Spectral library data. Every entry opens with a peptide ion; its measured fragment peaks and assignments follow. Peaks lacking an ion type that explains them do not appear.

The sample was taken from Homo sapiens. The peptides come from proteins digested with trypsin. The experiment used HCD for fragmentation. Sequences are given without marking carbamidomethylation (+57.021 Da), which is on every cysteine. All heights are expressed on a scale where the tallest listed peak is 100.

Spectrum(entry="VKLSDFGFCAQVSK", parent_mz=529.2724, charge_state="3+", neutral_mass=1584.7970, peaks=[(101.071, 5, "imm Q"), (120.081, 100, "imm F"), (129.102, 38, "y1-18"), (130.087, 6, "y1-17"), (133.043, 12, "imm C(cam)"), (147.113, 12, "y1"), (173.129, 11, "internal LS-28"), (200.103, 6, "internal AQ"), (201.123, 6, "internal LS"), (228.170, 5, "b2"), (234.145, 18, "y2"), (333.214, 10, "y3"), (346.674, 11, "y6^2"), (360.134, 11, "internal CAQ"), (420.209, 7, "y7^2"), (444.246, 9, "y4-17"), (459.203, 5, "internal CAQV"), (461.273, 6, "y4"), (532.309, 32, "y5"), (543.318, 6, "b5"), (692.338, 49, "y6"), (747.404, 21, "b7"), (839.408, 7, "y7"), (894.467, 8, "b8"), (896.425, 9, "y8")])
Confidence: confident

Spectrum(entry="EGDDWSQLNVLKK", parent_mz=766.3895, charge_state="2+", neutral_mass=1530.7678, peaks=[(129.103, 31, "y1-18"), (130.087, 10, "y1-17"), (147.113, 15, "y1"), (159.092, 43, "imm W"), (216.097, 7, "internal SQ"), (275.207, 18, "y2"), (284.087, 10, "b3-18"), (388.291, 14, "y3"), (399.116, 16, "b4-18"), (558.333, 13, "y9^2"), (585.193, 9, "b5-18"), (701.871, 11, "y12^2"), (714.484, 32, "y6"), (757.387, 56, "p-18^2"), (825.528, 12, "y7-17"), (842.553, 13, "y7"), (929.573, 100, "y8"), (1115.665, 14, "y9"), (1126.487, 13, "b10-18")])
Confidence: confident

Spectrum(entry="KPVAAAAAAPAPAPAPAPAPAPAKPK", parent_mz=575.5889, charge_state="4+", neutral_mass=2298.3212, peaks=[(129.103, 28, "y1-18"), (141.102, 59, "internal AP-28"), (169.097, 99, "internal AP"), (226.155, 9, "b2"), (240.134, 13, "internal AAP"), (244.166, 22, "y2"), (266.150, 25, "internal PAP"), (297.192, 32, "internal PAK"), (337.187, 96, "internal APAP"), (340.708, 11, "b8^2"), (354.724, 29, "y7^2"), (424.753, 9, "b10^2"), (438.769, 25, "y9^2"), (465.283, 14, "internal PAPAK"), (481.278, 10, "internal PVAAAA"), (505.277, 61, "internal PAPAPA"), (522.814, 22, "y11^2"), (538.336, 22, "b6"), (540.351, 50, "y5"), (606.859, 28, "y13^2"), (609.373, 52, "b7"), (680.410, 77, "b8"), (690.904, 39, "y15^2"), (708.441, 71, "y7"), (751.447, 100, "b9"), (774.949, 13, "y17^2"), (779.478, 9, "y8"), (876.531, 58, "y9"), (919.536, 24, "b11"), (1044.621, 51, "y11"), (1212.712, 21, "y13")])
Confidence: confident